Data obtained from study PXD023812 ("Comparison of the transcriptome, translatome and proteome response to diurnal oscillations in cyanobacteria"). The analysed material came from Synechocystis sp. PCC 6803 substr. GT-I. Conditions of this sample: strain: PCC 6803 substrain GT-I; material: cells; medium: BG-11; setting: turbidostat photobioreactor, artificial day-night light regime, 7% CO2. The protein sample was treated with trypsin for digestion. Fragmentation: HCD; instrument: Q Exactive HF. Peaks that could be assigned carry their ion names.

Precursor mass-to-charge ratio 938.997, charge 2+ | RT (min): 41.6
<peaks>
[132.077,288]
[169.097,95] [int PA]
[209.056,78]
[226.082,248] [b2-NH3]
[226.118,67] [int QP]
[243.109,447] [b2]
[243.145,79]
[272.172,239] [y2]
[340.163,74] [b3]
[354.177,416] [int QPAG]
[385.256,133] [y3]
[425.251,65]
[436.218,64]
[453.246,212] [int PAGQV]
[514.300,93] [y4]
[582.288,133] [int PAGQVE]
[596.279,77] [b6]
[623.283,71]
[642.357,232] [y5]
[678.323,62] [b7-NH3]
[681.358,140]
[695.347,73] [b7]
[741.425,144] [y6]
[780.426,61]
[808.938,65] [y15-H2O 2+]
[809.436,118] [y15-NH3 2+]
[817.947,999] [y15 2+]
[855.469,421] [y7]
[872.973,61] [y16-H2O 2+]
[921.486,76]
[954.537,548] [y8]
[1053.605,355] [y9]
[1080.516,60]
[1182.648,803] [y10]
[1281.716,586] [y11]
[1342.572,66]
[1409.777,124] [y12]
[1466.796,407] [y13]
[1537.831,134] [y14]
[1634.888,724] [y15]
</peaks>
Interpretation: NQPAGQVEVVNVQELPR [near certain, 99%]
Modifications: none
Elemental formula: C80H133N25O27
Matched intensity: 89%
Cleavages seen: 14 of 16
Order not shown by the fragments: N1-Q2, P16-R17